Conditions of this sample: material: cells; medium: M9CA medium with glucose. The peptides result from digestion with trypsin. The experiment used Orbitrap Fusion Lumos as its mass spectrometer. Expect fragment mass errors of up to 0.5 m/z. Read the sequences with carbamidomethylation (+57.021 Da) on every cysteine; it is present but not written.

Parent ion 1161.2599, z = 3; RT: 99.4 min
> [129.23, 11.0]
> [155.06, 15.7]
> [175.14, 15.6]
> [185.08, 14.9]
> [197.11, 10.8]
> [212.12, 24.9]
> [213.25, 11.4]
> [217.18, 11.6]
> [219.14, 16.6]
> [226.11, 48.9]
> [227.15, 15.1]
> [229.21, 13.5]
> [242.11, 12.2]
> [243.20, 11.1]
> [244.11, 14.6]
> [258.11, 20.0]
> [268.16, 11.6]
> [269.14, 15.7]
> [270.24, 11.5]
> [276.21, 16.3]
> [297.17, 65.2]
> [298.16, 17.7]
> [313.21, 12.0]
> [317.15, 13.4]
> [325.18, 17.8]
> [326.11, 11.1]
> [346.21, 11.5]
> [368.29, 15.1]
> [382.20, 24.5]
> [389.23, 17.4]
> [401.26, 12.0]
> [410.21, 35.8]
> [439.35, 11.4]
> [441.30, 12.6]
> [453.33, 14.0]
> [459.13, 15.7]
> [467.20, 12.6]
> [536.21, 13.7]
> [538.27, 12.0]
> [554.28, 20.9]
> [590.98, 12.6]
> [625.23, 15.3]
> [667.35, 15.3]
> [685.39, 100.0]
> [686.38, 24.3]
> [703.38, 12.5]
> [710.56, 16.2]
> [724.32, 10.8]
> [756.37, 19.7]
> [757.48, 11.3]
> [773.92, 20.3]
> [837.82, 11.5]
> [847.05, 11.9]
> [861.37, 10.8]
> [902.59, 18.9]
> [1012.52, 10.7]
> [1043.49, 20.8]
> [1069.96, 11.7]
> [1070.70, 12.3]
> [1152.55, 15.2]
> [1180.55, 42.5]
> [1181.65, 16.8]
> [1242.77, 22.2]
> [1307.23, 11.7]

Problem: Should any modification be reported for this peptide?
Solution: Modifications to report: none.

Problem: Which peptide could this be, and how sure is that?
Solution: RLNLFQLSAHPGIVQEGYDETDEIAPGAALGSL
Confidence: 0.98

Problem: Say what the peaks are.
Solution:
219.14: y2
276.21: y3
389.23: y4
685.39: y8
756.37: y9
1043.49: b9
1180.55: b10
590.98: b10(2+)
724.32: b13(2+)
773.92: b14(2+)
902.59: b16(2+)
1012.52: b18(2+)
1242.77: b22(2+)
1307.23: b23(2+)
258.11: y3-18
667.35: y8-18
242.11: a2
686.38: y8 iso1
757.48: y9 iso1
1181.65: b10 iso1

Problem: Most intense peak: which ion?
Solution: That's y8 at m/z 685.39, in other words the last 8 residues (PGAALGSL), charge 1+.

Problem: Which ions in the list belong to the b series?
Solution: b9, b10, b13, b14, b16, b18, b22 and b23.

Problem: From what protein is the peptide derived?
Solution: Putative major capsid protein (SPN3US_0075, G5DEG8), residues 266 to 298.